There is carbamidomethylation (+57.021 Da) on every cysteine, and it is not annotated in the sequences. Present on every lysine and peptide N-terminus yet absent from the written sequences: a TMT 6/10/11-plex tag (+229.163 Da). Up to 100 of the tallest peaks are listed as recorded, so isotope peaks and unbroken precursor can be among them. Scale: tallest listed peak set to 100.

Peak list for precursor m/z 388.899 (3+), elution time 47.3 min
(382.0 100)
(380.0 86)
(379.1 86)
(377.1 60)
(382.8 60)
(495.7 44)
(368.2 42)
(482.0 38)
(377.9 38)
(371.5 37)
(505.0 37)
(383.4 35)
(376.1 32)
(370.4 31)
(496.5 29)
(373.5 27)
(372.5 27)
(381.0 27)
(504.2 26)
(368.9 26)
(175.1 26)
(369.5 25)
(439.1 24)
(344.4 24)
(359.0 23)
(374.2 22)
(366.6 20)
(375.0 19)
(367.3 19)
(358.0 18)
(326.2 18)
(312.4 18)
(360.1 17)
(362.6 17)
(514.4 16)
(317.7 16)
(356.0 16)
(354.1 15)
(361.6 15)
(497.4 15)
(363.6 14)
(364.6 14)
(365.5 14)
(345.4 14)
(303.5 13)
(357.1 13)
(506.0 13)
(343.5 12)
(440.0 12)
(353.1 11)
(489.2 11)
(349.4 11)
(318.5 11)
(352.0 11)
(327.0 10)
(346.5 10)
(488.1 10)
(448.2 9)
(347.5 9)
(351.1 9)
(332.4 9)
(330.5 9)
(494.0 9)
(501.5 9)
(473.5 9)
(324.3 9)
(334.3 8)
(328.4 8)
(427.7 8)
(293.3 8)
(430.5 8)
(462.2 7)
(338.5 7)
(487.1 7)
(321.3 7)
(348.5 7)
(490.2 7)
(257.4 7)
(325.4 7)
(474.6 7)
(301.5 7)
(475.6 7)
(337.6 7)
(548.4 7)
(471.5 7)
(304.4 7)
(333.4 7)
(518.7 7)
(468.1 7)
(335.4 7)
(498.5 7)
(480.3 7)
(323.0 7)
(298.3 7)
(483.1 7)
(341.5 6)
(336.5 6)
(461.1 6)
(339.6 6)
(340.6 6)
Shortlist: {"RHQEPLR": "moderate"}
Fragment matches: 495.7 = b6^2+; 175.1 = y1; 514.4 = y4

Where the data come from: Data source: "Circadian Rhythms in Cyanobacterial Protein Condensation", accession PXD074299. Sample organism: Synechococcus elongatus PCC 7942 = FACHB-805. Recorded for this sample: strain: PCC 7942; time: dawn; extract: soluble supernatant fraction. The enzyme used for digestion was trypsin. Fragmentation by CID; spectra measured on Orbitrap Fusion Lumos. Low-resolution MS/MS; allow 0.5 m/z on fragment masses.